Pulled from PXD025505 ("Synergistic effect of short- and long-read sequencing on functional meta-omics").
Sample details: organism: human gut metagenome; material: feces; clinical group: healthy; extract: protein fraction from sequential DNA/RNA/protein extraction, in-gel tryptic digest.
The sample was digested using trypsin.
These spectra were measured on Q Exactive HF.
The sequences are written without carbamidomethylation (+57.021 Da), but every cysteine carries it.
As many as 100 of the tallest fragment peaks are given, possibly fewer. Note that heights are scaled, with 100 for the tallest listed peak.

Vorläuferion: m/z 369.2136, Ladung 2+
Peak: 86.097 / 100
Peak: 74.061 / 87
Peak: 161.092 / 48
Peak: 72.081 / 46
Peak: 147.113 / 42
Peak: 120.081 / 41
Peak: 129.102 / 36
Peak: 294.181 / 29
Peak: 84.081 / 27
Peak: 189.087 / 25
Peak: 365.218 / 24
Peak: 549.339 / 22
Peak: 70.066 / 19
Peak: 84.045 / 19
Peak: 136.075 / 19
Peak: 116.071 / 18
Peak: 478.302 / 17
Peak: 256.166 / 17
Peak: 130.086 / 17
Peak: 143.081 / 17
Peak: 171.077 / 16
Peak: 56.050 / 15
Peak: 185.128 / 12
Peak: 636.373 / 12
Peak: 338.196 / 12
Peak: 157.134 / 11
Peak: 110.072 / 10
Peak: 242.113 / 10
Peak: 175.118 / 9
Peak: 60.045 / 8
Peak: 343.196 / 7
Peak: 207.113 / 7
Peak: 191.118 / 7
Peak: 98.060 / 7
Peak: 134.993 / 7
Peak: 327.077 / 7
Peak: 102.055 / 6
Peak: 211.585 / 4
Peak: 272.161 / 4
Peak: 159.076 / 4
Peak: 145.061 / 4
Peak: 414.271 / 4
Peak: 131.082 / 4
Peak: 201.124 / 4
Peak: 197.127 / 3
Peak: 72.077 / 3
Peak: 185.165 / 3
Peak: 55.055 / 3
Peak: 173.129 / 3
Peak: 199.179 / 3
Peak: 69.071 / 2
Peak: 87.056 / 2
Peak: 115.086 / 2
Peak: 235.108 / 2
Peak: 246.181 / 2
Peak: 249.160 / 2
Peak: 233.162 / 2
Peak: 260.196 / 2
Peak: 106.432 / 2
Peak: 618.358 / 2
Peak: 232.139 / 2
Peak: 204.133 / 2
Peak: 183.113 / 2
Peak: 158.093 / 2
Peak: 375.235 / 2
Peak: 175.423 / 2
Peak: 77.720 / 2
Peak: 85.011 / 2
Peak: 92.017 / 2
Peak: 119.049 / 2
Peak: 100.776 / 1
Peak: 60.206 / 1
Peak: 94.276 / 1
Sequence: TSALAFK, near certain, 99%
Mods: none
Formula: C34H56N8O10
Monoisotopic mass: 736.4119 Da
Bond coverage: 6 of 6
Neutral mass: 736.413 Da
Order taken from the database: none
Annotation: 86.10 imm(L/I); 74.06 a1; 161.09 a2; 147.11 y1; 120.08 imm(F); 129.10 y1-H2O; 294.18 y2; 84.08 imm(K-NH3); 189.09 b2; 365.22 y3; 549.34 y5; 478.30 y4; 256.17 int ALA; 130.09 y1-NH3; 171.08 b2-H2O; 185.13 int AL; 636.37 y6; 157.13 int AL-CO; 242.11 b3-H2O; 60.05 imm(S); 343.20 int SALA; 272.16 int SAL; 159.08 int SA; 131.08 int SA-CO; 618.36 y6-H2O